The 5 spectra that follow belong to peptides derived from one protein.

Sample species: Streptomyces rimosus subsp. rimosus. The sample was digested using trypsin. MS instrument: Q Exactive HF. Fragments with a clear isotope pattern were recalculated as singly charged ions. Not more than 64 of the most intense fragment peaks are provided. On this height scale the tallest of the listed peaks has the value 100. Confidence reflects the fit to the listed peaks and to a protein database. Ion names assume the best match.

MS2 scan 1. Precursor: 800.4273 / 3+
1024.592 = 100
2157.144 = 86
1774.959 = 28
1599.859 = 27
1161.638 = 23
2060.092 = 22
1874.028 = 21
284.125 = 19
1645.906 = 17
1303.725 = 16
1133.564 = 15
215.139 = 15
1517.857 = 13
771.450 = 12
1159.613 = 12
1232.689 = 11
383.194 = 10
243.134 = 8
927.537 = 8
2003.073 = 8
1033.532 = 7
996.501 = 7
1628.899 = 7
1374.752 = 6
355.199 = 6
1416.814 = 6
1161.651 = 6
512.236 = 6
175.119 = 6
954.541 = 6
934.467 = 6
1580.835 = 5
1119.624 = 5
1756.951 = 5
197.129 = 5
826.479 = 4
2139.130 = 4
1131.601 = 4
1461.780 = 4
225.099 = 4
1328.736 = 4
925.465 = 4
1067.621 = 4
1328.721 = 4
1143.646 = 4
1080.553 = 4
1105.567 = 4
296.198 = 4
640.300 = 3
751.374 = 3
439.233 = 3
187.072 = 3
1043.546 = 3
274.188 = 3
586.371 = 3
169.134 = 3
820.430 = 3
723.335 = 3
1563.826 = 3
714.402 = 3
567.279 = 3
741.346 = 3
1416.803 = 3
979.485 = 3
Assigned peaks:
175.119	y1
187.072	int. GE
215.139	a2
243.134	b2
284.125	int. EPG
383.194	int. PGEV
439.233	int. PGVGQ
512.236	int. PGEVE
586.371	y6
771.450	y8
927.537	y10
934.467	b19-17^2+
1024.592	y11
1033.532	b21-17^2+
1161.651	y12
1232.689	y13
1303.725	y14
1416.803	y15
1517.857	y16
1628.899	y17-17
1645.906	y17
1756.951	y18-18
1774.959	y18
1874.028	y19
2003.073	y20
2060.092	y21
2139.130	y22-18
2157.144	y22
Candidates:
1) IEPGEVEQTLAAHPGVGQAVVAAR, probability 99%

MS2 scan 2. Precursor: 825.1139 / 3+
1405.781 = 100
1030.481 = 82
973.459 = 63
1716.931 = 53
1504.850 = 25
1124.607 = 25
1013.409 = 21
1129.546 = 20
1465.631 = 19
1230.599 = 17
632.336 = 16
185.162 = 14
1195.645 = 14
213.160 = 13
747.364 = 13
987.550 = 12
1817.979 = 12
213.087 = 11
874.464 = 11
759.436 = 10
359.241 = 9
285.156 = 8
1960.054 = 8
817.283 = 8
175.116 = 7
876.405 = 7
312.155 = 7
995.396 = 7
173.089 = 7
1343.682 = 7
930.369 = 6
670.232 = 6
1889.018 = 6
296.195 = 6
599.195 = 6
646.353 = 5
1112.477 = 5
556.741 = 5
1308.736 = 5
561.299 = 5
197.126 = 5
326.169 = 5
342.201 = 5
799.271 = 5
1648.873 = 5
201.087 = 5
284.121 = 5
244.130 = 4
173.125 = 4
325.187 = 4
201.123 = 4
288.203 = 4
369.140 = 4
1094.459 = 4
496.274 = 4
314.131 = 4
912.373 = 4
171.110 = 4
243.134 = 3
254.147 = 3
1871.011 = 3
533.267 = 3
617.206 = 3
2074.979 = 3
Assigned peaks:
213.087	int. PD
213.160	b2
243.134	int. LE
244.130	int. TAA
312.155	int. PDV
342.201	b3
496.274	b5-18
533.267	y5
646.353	y6
759.436	y7
874.464	y8
987.550	y9
1124.607	y10
1195.645	y11
1308.736	y12
1405.781	y13
1504.850	y14
1716.931	y16
1817.979	y17
1871.011	y18-18
1889.018	y18
1960.054	y19
Candidates:
1) VLETAAATPDVPLAHLDILTAGER, probability 99%

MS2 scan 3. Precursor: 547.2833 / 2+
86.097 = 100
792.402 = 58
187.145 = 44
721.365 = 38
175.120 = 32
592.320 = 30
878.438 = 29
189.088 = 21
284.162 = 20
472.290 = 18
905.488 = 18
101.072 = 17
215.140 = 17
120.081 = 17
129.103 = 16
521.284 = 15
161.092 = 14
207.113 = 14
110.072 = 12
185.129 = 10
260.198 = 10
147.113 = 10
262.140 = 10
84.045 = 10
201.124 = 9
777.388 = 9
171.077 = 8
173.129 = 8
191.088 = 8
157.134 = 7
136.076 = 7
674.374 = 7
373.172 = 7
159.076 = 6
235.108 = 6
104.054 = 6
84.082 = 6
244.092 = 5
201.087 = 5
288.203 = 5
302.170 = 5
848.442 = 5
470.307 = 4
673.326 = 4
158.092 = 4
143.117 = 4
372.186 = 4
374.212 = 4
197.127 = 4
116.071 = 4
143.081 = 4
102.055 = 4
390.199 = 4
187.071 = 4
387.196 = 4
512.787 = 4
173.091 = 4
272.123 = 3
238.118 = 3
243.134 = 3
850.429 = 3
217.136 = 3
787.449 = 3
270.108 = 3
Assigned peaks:
84.045	imm(E-18)
86.097	imm(L/I)
101.072	imm(Q)
102.055	imm(E)
120.081	imm(F)
157.134	int. LA-28
158.092	y1-17
161.092	a2
171.077	b2-18
173.091	int. AE-28
173.129	int. SL-28
175.120	y1
185.129	int. LA
189.088	b2
201.087	int. AE
201.124	int. SL
272.123	int. AEA
284.162	b3-18
302.170	b3
374.212	y3
521.284	y4
592.320	y5
721.365	y6
792.402	y7
905.488	y8
Candidates:
1) TSLAEAFQAR, probability 99%

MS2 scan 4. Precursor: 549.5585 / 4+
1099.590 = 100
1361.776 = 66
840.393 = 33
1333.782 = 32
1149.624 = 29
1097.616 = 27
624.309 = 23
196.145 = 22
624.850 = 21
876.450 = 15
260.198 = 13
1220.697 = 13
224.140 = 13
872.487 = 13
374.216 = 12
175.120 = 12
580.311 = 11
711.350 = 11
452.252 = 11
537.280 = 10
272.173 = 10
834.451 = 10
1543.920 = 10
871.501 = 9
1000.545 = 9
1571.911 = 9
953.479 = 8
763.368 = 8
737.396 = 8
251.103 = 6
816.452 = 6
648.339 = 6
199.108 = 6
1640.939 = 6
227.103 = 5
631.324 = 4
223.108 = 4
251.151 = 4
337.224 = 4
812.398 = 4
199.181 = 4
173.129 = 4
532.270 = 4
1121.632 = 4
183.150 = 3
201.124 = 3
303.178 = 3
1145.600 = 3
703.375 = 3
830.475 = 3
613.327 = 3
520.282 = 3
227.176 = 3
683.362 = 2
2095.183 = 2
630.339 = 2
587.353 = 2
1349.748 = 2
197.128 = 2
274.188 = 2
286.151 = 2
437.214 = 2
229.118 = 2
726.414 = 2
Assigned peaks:
175.120	y1
286.151	y2-17
303.178	y2
374.216	y3
537.280	y4
624.309	y5
624.850	b11^2+
737.396	y6
834.451	y7
1121.632	a10
1149.624	b10
1333.782	a12
1361.776	b12
1543.920	a14
1571.911	b14
1640.939	b15-18
Candidates:
1) TALRPMPRPEVLPLSYAQR, probability 99%

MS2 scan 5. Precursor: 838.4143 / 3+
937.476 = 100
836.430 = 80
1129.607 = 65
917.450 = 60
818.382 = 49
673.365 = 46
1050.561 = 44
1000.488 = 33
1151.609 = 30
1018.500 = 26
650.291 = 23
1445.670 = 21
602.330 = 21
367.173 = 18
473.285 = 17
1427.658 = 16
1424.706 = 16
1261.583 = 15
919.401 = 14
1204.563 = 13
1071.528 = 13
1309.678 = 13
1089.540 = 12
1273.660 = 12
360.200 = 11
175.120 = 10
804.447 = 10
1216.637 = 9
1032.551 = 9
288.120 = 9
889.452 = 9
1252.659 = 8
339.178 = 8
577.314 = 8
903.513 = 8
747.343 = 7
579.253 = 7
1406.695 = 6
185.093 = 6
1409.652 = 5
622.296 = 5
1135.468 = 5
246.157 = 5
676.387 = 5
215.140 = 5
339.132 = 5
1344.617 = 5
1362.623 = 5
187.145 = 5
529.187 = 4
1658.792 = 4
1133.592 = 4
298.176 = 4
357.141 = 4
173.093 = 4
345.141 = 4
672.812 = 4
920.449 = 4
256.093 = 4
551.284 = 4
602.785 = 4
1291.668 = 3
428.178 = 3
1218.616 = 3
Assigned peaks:
173.093	int. TA
175.120	y1
187.145	int. TL-28
215.140	int. TL
246.157	y2
288.120	int. TAD
339.178	a4
345.141	int. TADG
360.200	y3
367.173	b4
473.285	y4
551.284	int. PDAPAV
579.253	b6
602.330	y5
602.785	b13^2+
622.296	b14-18^2+
650.291	b7
672.812	b15-18^2+
673.365	y6
747.343	b8
818.382	b9
836.430	y7
889.452	a10
917.450	b10
920.449	y8-17
937.476	y8
1000.488	b11-18
1018.500	b11
1032.551	y9-18
1050.561	y9
1071.528	b12-18
1089.540	b12
1133.592	y10-18
1151.609	y10
1204.563	b13
1252.659	y11
1261.583	b14
1291.668	y12-18
1309.678	y12
1344.617	b15-18
1362.623	b15
1406.695	y13-18
1424.706	y13
1445.670	b16-18
Candidates:
1) ASAHPDAPAVTADGTTLTYAELNAR, probability 99%

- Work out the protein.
  Tyrocidine synthase 3 (tycC3, A0ABY3YY77).